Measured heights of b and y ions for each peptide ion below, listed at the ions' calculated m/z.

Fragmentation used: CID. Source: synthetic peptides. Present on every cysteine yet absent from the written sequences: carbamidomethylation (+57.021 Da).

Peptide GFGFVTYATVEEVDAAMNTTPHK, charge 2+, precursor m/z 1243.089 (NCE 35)
381.224 / 7.7 y3+
409.187 / 1.3 b4+
482.272 / 3.9 y4+
508.255 / 5.0 b5+
583.320 / 3.7 y5+
609.303 / 2.9 b6+
657.311 / 0.3 y12++
697.363 / 13.1 y6+
771.367 / 0.7 y14++
772.366 / 4.8 b7+
821.891 / 2.8 y15++
828.403 / 21.3 y7+
843.404 / 7.5 b8+
857.409 / 1.2 y16++
899.440 / 24.0 y8+
938.941 / 1.3 y17++
944.451 / 4.7 b9+
970.477 / 44.2 y9+
989.465 / 9.3 y18++
1038.999 / 6.5 y19++
1043.520 / 8.5 b10+
1085.504 / 51.9 y10+
1112.533 / 1.2 y20++
1141.044 / 6.4 y21++
1172.562 / 4.1 b11+
1184.573 / 31.6 y11+
1214.578 / 0.3 y22++
1301.605 / 4.9 b12+
1313.615 / 36.0 y12+
1400.673 / 8.2 b13+
1442.658 / 100.0 y13+
1515.700 / 15.6 b14+
1541.726 / 31.7 y14+
1586.737 / 4.7 b15+
1642.774 / 52.0 y15+
1657.774 / 5.2 b16+
1713.811 / 44.2 y16+
1788.815 / 2.9 b17+
1876.875 / 15.7 y17+
1902.858 / 1.6 b18+
1977.922 / 16.5 y18+

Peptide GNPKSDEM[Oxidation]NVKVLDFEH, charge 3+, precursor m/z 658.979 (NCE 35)
199.113 / 0.3 b4++
269.124 / 2.2 b3+
285.119 / 5.7 y2+
364.664 / 0.3 b7++
380.187 / 6.9 y6++
397.219 / 5.4 b4+
432.188 / 43.3 y3+
438.182 / 2.6 b8++
444.235 / 8.2 y7++
484.251 / 3.4 b5+
493.769 / 3.6 y8++
495.203 / 5.3 b9++
544.737 / 6.1 b10++
547.215 / 17.6 y4+
550.790 / 2.6 y9++
599.278 / 14.9 b6+
608.785 / 3.6 b11++
624.308 / 26.4 y10++
658.319 / 0.3 b12++
688.829 / 33.3 y11++
714.861 / 9.9 b13++
728.321 / 13.0 b7+
746.343 / 22.4 y12++
759.367 / 45.6 y6+
772.375 / 79.2 b14++
789.859 / 70.3 y13++
845.909 / 13.3 b15++
853.906 / 31.0 y14++
875.356 / 5.6 b8+
887.462 / 36.6 y7+
902.433 / 88.8 y15++
910.430 / 100.0 b16++
959.454 / 0.7 y16++
986.531 / 2.1 y8+
989.399 / 10.5 b9+
1088.468 / 19.8 b10+
1100.573 / 2.1 y9+
1216.563 / 1.8 b11+
1247.609 / 0.4 y10+
1315.631 / 1.7 b12+
1376.651 / 0.3 y11+
1428.715 / 0.2 b13+
1578.710 / 0.1 y13+
1706.805 / 0.5 y14+

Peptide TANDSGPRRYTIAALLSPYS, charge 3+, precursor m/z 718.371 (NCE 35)
269.113 / 0.9 y2+
287.135 / 0.1 b3+
366.166 / 11.2 y3+
400.188 / 0.1 b8++
402.162 / 0.2 b4+
453.198 / 6.5 y4+
478.239 / 0.1 b9++
489.194 / 0.2 b5+
546.215 / 0.2 b6+
559.771 / 0.2 b10++
566.282 / 1.2 y5+
610.294 / 0.5 b11++
643.268 / 0.3 b7+
666.836 / 0.8 b12++
677.872 / 2.9 y12++
679.366 / 1.2 y6+
702.355 / 0.9 b13++
737.873 / 3.6 b14++
750.403 / 0.3 y7+
794.416 / 4.5 b15++
799.369 / 0.1 b8+
804.449 / 0.2 y14++
821.440 / 0.4 y8+
832.960 / 0.1 y15++
850.958 / 36.3 b16++
876.476 / 0.6 y16++
894.474 / 100.0 b17++
933.989 / 0.5 y17++
934.524 / 0.5 y9+
943.000 / 0.6 b18++
955.470 / 0.2 b9+
991.010 / 1.6 y18++
1024.532 / 10.4 b19++
1026.529 / 0.4 y19++
1035.572 / 0.1 y10+
1118.534 / 0.1 b10+
1198.635 / 0.1 y11+

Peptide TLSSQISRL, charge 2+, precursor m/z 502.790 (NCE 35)
215.139 / 32.5 b2+
288.203 / 10.8 y2+
302.171 / 7.2 b3+
308.692 / 1.7 y5++
352.208 / 0.4 y6++
375.235 / 24.4 y3+
389.203 / 29.1 b4+
395.725 / 9.5 y7++
437.243 / 52.5 b8++
452.267 / 4.3 y8++
488.319 / 24.6 y4+
517.262 / 5.8 b5+
616.378 / 8.2 y5+
630.346 / 9.8 b6+
703.410 / 17.0 y6+
717.378 / 4.5 b7+
790.442 / 100.0 y7+
873.479 / 11.5 b8+
903.526 / 0.2 y8+

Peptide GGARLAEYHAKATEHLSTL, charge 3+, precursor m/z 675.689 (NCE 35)
228.140 / 1.5 b5++
233.150 / 2.5 y2+
263.658 / 0.3 b6++
320.182 / 2.9 y3+
328.180 / 1.9 b7++
342.188 / 2.8 b4+
350.187 / 2.2 y6++
409.711 / 2.3 b8++
433.266 / 7.0 y4+
436.230 / 0.8 y8++
455.272 / 5.7 b5+
478.241 / 50.4 b9++
500.277 / 10.3 y9++
513.759 / 57.3 b10++
526.310 / 34.2 b6+
535.796 / 8.0 y10++
577.807 / 26.1 b11++
604.325 / 22.1 y11++
613.325 / 18.6 b12++
655.352 / 84.6 b7+
663.849 / 92.0 b13++
685.857 / 29.3 y12++
699.367 / 4.5 y6+
728.371 / 21.3 b14++
750.378 / 2.1 y13++
785.897 / 1.8 y14++
796.900 / 97.4 b15++
800.415 / 11.1 y7+
818.416 / 23.4 b8+
842.439 / 1.0 y15++
853.442 / 100.0 b16++
871.452 / 24.9 y8+
896.958 / 43.9 b17++
920.489 / 1.0 y16++
947.482 / 5.9 b18++
955.474 / 9.7 b9+
999.547 / 15.9 y9+
1026.512 / 5.6 b10+
1070.584 / 16.5 y10+
1207.643 / 0.4 y11+

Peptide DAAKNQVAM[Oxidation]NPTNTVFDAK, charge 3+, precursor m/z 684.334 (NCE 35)
218.150 / 14.4 y2+
258.108 / 5.0 b3+
290.160 / 0.1 y5++
314.656 / 0.9 b6++
333.177 / 22.3 y3+
340.684 / 0.5 y6++
364.190 / 8.1 b7++
386.203 / 6.3 b4+
397.706 / 1.1 y7++
399.709 / 14.0 b8++
448.230 / 0.6 y8++
473.227 / 36.6 b9++
480.245 / 42.5 y4+
496.756 / 89.0 y9++
500.246 / 3.6 b5+
530.248 / 53.0 b10++
553.777 / 22.4 y10++
578.774 / 6.3 b11++
579.314 / 24.6 y5+
627.295 / 58.6 y11++
628.305 / 29.6 b6+
629.298 / 20.5 b12++
662.814 / 53.9 y12++
712.348 / 16.0 y13++
727.373 / 55.4 b7+
736.844 / 18.5 b14++
776.377 / 7.3 y14++
786.378 / 24.0 b15++
794.404 / 39.2 y7+
798.410 / 45.9 b8+
833.399 / 20.6 y15++
859.912 / 23.5 b16++
895.452 / 18.6 y8+
897.446 / 28.7 y16++
917.425 / 29.0 b17++
932.965 / 41.1 y17++
945.446 / 30.2 b9+
952.944 / 27.7 b18++
968.483 / 3.4 y18++
992.505 / 100.0 y9+
1059.489 / 45.0 b10+
1106.548 / 36.2 y10+
1253.583 / 6.7 y11+
1257.589 / 0.5 b12+
1324.620 / 2.7 y12+
1371.632 / 0.1 b13+
1423.689 / 0.3 y13+

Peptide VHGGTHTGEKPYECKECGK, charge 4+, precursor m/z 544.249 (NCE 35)
176.092 / 0.3 b4++
204.134 / 0.9 y2+
207.772 / 0.2 y5+++
237.135 / 16.5 b2+
261.116 / 0.7 y6+++
294.156 / 1.2 b3+
295.146 / 5.6 b6++
304.130 / 0.3 y7+++
311.155 / 0.2 y5++
345.670 / 6.4 b7++
351.178 / 0.6 b4+
358.485 / 0.7 y8+++
364.165 / 2.5 y3+
374.180 / 0.9 b8++
391.170 / 17.5 y6++
422.207 / 2.3 b12+++
438.702 / 1.1 b9++
452.225 / 2.4 b5+
455.691 / 1.3 y7++
465.221 / 1.7 b13+++
476.548 / 4.9 y11+++
493.208 / 2.5 y4+
495.555 / 2.0 y12+++
502.749 / 7.2 b10++
518.565 / 10.9 b14+++
529.238 / 22.8 y13+++
537.223 / 8.0 y8++
551.275 / 0.9 b11++
561.263 / 5.7 b15+++
574.924 / 3.0 y14+++
589.284 / 4.1 b6+
604.277 / 3.8 b16+++
608.607 / 2.1 y15+++
621.302 / 5.7 y5+
627.614 / 3.8 y16+++
646.621 / 100.0 y17+++
649.797 / 5.5 y10++
657.621 / 4.6 b17+++
676.628 / 5.9 b18+++
692.307 / 6.3 y18+++
697.328 / 6.7 b13++
742.829 / 12.3 y12++
777.344 / 0.5 b14++
781.333 / 3.7 y6+
793.353 / 11.4 y13++
876.396 / 0.2 b9+
905.912 / 0.7 b16++
910.376 / 2.0 y7+
912.406 / 0.1 y15++
940.917 / 0.2 y16++
985.928 / 0.6 b17++
1073.439 / 0.1 y8+
1264.607 / 0.2 b12+

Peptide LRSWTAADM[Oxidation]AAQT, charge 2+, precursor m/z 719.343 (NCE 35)
248.124 / 4.7 y2+
270.192 / 3.4 b2+
319.161 / 1.6 y3+
357.224 / 1.1 b3+
358.198 / 0.4 b6++
390.198 / 1.7 y4+
393.716 / 0.1 b7++
451.230 / 0.4 b8++
524.748 / 1.9 b9++
537.234 / 4.8 y5+
543.304 / 9.0 b4+
560.266 / 6.8 b10++
595.785 / 13.5 b11++
644.352 / 18.8 b5+
652.261 / 10.2 y6+
659.814 / 100.0 b12++
715.389 / 0.2 b6+
723.298 / 0.1 y7+
786.426 / 21.5 b7+
794.335 / 5.8 y8+
895.383 / 5.4 y9+
901.453 / 9.9 b8+
1048.488 / 7.2 b9+
1081.462 / 0.8 y10+
1119.525 / 11.6 b10+
1168.494 / 4.7 y11+
1190.562 / 38.2 b11+
1318.621 / 0.4 b12+

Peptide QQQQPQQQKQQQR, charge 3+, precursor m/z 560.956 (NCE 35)
175.119 / 0.6 y1+
257.124 / 5.1 b2+
303.178 / 1.1 y2+
344.198 / 3.0 y5++
385.183 / 5.5 b3+
431.236 / 1.3 y3+
472.257 / 4.4 y7++
513.242 / 7.1 b4+
536.286 / 2.5 y8++
561.786 / 0.9 b9++
584.813 / 100.0 y9++
625.815 / 1.9 b10++
648.842 / 6.4 y10++
689.845 / 0.7 b11++
712.871 / 15.6 y11++
776.901 / 1.5 y12++
815.448 / 0.9 y6+
943.507 / 1.3 y7+

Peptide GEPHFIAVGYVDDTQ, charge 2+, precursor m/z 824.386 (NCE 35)
248.124 / 5.0 y2+
284.124 / 0.1 b3+
363.151 / 3.3 y3+
421.183 / 2.0 b4+
426.224 / 0.7 b8++
478.178 / 10.4 y4+
536.267 / 1.3 b10++
568.251 / 8.5 b5+
577.246 / 22.6 y5+
585.801 / 1.7 b11++
643.314 / 0.8 b12++
681.336 / 46.5 b6+
700.828 / 5.2 b13++
731.354 / 62.8 y13++
740.310 / 9.0 y6+
751.352 / 54.0 b14++
752.373 / 41.1 b7+
795.875 / 0.5 y14++
797.331 / 71.9 y7+
851.441 / 100.0 b8+
896.400 / 29.0 y8+
908.462 / 13.4 b9+
967.437 / 41.1 y9+
1071.526 / 50.7 b10+
1080.521 / 6.1 y10+
1170.594 / 53.3 b11+
1227.589 / 2.8 y11+
1285.621 / 14.6 b12+
1364.648 / 0.2 y12+
1400.648 / 21.5 b13+
1461.701 / 2.5 y13+
1501.696 / 20.8 b14+

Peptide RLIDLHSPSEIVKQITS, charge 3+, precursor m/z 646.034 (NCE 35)
207.098 / 2.9 y2+
270.192 / 0.4 b2+
306.197 / 0.2 b5++
320.182 / 3.4 y3+
338.205 / 5.7 y6++
374.727 / 21.4 b6++
383.277 / 2.1 b3+
418.243 / 27.9 b7++
448.240 / 2.1 y4+
466.769 / 4.1 b8++
498.303 / 100.0 b4+
502.785 / 0.9 y9++
510.285 / 9.2 b9++
551.311 / 32.0 y10++
574.807 / 32.0 b10++
576.335 / 18.4 y5+
594.827 / 8.5 y11++
611.388 / 81.6 b5+
631.349 / 33.0 b11++
675.404 / 10.5 y6+
680.883 / 64.1 b12++
719.899 / 71.5 y13++
744.930 / 11.8 b13++
748.446 / 20.1 b6+
777.412 / 2.4 y14++
788.488 / 9.4 y7+
808.960 / 11.6 b14++
833.954 / 0.6 y15++
835.478 / 32.3 b7+
865.502 / 41.6 b15++
890.496 / 1.9 y16++
916.025 / 13.5 b16++
917.530 / 9.1 y8+
932.531 / 0.4 b8+
1004.562 / 3.7 y9+
1019.563 / 0.5 b9+
1101.615 / 22.1 y10+
1148.606 / 0.8 b10+
1188.647 / 7.6 y11+
1261.690 / 0.9 b11+
1325.706 / 0.1 y12+
1360.758 / 0.5 b12+

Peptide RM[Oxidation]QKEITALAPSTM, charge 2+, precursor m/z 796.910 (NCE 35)
251.106 / 3.4 y2+
304.144 / 1.2 b2+
338.138 / 1.6 y3+
432.202 / 1.6 b3+
435.191 / 39.7 y4+
452.239 / 2.0 b7++
506.228 / 18.5 y5+
544.300 / 3.3 b9++
560.297 / 3.6 b4+
579.819 / 7.7 b10++
581.313 / 0.6 y11++
619.312 / 4.9 y6+
628.345 / 5.8 b11++
645.342 / 0.9 y12++
671.861 / 4.2 b12++
689.340 / 5.5 b5+
690.349 / 5.7 y7+
722.385 / 17.4 b13++
802.424 / 0.7 b6+
903.472 / 3.2 b7+
904.481 / 1.3 y9+
974.509 / 7.2 b8+
1033.523 / 0.8 y10+
1087.593 / 35.1 b9+
1158.630 / 100.0 b10+
1161.618 / 1.3 y11+
1255.683 / 0.1 b11+
1342.715 / 0.2 b12+
1436.712 / 0.1 y13+
1443.762 / 0.1 b13+

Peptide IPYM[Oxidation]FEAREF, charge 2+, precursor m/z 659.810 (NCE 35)
211.144 / 1.5 b2+
295.129 / 0.5 y2+
326.158 / 0.1 y5++
374.207 / 2.2 b3+
399.693 / 0.2 y6++
451.230 / 4.2 y3+
473.210 / 0.7 y7++
512.750 / 4.4 b8++
521.243 / 8.1 b4+
522.267 / 16.7 y4+
554.742 / 10.5 y8++
577.271 / 14.0 b9++
603.268 / 100.0 y9++
651.310 / 9.3 y5+
668.311 / 0.3 b5+
797.354 / 4.7 b6+
798.378 / 19.8 y6+
868.391 / 1.1 b7+
945.413 / 11.5 y7+
1024.492 / 1.5 b8+
1108.477 / 11.7 y8+
1153.535 / 0.6 b9+
1205.530 / 3.9 y9+